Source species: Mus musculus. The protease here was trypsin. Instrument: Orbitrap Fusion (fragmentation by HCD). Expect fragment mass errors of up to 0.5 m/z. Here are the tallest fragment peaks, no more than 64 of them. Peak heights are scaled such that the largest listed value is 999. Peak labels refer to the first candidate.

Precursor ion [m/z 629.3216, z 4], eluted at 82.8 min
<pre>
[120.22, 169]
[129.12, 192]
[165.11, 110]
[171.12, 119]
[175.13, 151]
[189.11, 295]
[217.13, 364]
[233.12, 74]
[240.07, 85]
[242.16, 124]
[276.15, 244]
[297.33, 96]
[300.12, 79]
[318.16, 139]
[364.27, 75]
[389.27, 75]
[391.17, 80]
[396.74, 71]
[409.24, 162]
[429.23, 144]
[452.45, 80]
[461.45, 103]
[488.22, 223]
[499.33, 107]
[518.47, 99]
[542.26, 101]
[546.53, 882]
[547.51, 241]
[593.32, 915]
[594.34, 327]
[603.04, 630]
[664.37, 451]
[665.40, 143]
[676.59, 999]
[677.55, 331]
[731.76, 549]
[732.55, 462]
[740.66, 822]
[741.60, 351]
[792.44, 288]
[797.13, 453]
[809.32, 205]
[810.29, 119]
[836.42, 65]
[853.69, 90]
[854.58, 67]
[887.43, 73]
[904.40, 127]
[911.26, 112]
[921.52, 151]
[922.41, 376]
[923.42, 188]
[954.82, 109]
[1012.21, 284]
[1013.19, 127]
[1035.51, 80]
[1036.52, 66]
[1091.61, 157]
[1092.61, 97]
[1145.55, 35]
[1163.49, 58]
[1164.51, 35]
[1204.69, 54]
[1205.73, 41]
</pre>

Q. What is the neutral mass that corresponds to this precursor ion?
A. 2513.257 Da, found by subtracting 1.00728 from the m/z and multiplying the difference by 4.

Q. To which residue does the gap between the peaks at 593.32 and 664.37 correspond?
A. The residue mass of alanine (A) is 71.04, which matches the gap of 71.05.

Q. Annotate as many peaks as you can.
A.
120.22 → F immonium
175.13 → y1
189.11 → a2
217.13 → b2
297.33 → y5 2+
364.27 → b3
391.17 → y3-H2O
396.74 → y7 2+
409.24 → y3
461.45 → y8 2+
546.53 → y10 2+
593.32 → y5
594.34 → y5 iso1
603.04 → y11 2+
664.37 → y6
665.40 → y6 iso1
676.59 → y12 2+
740.66 → y13 2+
792.44 → y7
797.13 → y14 2+
809.32 → b7
810.29 → b7 iso1
853.69 → y15 2+
904.40 → b8-H2O
911.26 → y16 2+
921.52 → y8
922.41 → b8
923.42 → b8 iso1
954.82 → y17 2+
1012.21 → y18 2+
1035.51 → b9
1036.52 → b9 iso1
1091.61 → y10
1092.61 → y10 iso1
1145.55 → b10-H2O
1163.49 → b10
1164.51 → b10 iso1
1204.69 → y11
1205.73 → y11 iso1

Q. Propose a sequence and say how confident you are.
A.
1) SEFQDSDLLQFLGLEKAPSPHR | 99%